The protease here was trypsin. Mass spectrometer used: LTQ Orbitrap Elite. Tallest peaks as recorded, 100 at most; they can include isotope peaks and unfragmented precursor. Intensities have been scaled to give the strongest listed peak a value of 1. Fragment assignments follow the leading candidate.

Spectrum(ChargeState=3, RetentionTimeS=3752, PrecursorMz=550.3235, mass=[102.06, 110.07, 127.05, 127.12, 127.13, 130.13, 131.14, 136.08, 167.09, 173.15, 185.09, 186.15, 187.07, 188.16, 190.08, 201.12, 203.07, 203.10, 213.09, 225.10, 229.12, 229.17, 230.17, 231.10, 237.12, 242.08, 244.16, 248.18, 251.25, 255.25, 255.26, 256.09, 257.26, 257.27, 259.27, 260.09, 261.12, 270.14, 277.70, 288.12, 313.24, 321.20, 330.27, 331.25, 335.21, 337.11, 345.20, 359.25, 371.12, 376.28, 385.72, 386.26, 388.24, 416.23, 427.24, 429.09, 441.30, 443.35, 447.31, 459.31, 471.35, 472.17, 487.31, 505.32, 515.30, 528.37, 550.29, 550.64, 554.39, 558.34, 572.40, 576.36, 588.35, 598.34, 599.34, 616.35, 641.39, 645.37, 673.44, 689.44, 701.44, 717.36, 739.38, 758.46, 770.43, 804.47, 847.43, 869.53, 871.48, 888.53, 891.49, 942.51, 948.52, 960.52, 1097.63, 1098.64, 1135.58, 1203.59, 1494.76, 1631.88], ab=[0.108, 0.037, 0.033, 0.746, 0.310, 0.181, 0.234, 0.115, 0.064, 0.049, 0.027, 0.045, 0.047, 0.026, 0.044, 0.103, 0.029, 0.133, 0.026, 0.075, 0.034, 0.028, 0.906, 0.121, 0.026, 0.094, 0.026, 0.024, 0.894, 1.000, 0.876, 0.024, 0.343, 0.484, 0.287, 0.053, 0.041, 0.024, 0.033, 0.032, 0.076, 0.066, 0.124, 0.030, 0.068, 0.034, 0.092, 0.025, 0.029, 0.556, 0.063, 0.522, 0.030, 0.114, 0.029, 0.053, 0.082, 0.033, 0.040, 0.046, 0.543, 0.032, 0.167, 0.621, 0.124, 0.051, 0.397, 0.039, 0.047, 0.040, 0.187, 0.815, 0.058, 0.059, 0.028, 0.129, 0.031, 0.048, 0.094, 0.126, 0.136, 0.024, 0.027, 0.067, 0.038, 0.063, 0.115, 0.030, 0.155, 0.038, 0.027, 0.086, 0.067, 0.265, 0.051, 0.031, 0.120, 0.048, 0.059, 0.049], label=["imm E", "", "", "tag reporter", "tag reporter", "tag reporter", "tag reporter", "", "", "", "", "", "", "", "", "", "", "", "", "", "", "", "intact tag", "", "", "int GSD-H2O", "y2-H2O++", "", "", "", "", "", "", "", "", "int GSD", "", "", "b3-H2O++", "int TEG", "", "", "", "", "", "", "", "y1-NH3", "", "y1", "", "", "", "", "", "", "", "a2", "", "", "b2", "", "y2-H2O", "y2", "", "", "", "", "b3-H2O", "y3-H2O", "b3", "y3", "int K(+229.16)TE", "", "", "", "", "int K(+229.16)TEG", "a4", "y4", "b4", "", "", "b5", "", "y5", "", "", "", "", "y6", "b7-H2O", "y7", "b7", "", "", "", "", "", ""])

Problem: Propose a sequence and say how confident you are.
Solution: LK(+229.16)TEGSDLAEK(+229.16)
Confidence: 99%
Other contenders: none

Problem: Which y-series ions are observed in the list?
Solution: y1, y2, y3, y4, y5, y6 and y7.

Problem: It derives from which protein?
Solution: Dolichyl-diphosphooligosaccharide--protein glycosyltransferase subunit 1 (A0A3Q2GGC5), residues 530 to 540; number of other genes with the same peptide: 3.

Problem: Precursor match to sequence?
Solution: We calculate m/z 550.3222, so the error is +2.3 ppm.

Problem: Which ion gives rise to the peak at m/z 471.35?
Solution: m/z: 471.35 | Ion: b2 | Description: the first 2 residues (LK), charge 1+